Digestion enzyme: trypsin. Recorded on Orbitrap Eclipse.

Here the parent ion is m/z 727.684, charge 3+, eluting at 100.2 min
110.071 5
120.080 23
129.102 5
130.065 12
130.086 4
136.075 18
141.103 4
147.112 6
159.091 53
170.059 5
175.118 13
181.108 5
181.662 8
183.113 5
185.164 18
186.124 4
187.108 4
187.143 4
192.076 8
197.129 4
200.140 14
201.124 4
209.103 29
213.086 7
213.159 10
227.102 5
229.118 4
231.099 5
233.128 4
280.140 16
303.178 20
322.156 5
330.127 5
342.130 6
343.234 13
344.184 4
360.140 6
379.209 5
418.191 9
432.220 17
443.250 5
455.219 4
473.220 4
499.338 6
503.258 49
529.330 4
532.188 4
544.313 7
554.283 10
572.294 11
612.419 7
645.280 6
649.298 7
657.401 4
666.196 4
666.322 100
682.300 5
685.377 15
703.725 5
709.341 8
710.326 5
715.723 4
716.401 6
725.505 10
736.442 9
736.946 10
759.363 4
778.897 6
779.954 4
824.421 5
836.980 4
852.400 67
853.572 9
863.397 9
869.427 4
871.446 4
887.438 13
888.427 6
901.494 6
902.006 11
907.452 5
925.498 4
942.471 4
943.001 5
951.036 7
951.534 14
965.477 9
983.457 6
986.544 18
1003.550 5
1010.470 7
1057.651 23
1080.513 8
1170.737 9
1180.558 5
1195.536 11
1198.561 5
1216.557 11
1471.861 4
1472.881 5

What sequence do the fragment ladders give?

The precursor ion at m/z 727.684 carries charge 3+, so its neutral mass is 2180.030 Da.

y series, C-terminal residue first, counted from water plus a proton (19.018):
y1 175.118: +156.100 = R
y2 303.178: +128.060 = Q
y3 432.220: +129.042 = E
y4 503.258: +71.038 = A
y5 666.322: +163.064 = Y
y6 852.400: +186.078 = W
y7 965.477: +113.077 = L/I
y8 1080.513: +115.036 = D
y9 1195.536: +115.023 = D
Last y ion to whole peptide (MH+): 985.50 = a gap (residues unknown)

We read the b series from the N-terminus, starting from a proton (1.007):
b2 213.159: +212.152 = a gap consistent with L/I + V
b4 443.250: +230.091 = a gap consistent with E + T, or M + V
b5 572.294: +129.044 = E
b6 685.377: +113.083 = L/I
b8 887.438: +202.061 = a gap consistent with A + M, or D + S
b? 1216.557: +329.119 = a gap (residues unknown)

From b 887.438, y 1195.536 and the neutral mass: 99.07 = V

Partial sequence: [gap 212.152][gap 230.091]EL[gap 202.061]VDDLWYAEQR. L stands for leucine or isoleucine, which have the same mass.

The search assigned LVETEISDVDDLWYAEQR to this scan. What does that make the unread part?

212.152 Da is LV, whose residues add up to 212.152.
230.091 Da is ET, whose residues add up to 230.090.
202.061 Da is SD, whose residues add up to 202.059.
Its calculated mass is 2180.027 Da, and the precursor gives 2180.030.

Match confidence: high, 99%
Ion assignments:
- 136.075: immonium Y
- 159.091: immonium W
- 175.118: y1
- 183.113: internal IS-18
- 185.164: a2
- 201.124: internal IS
- 213.086: internal ET-18
- 213.159: b2
- 229.118: internal VE
- 231.099: internal ET
- 303.178: y2
- 330.127: internal DVD
- 342.130: internal ETE-18
- 344.184: internal TEI
- 360.140: internal ETE
- 418.191: y6-17(2+)
- 432.220: y3
- 443.250: b4
- 473.220: internal ETEI
- 503.258: y4
- 554.283: b5-18
- 572.294: b5
- 649.298: y5-17
- 666.322: y5
- 685.377: b6
- 852.400: y6
- 869.427: b8-18
- 887.438: b8
- 965.477: y7
- 1080.513: y8
- 1195.536: y9
- 1216.557: b11
Apparently also in the isolation window: AHAVENSPGFLGFQLLRPVK (3+, m/z 727.40): y1 147.112, b2 209.103, b3 280.140, y3 343.234, b4 379.209, y4 499.338, y5 612.419, y6 725.505, b9 863.397, b10 1010.470, y9 1057.651, y10 1170.737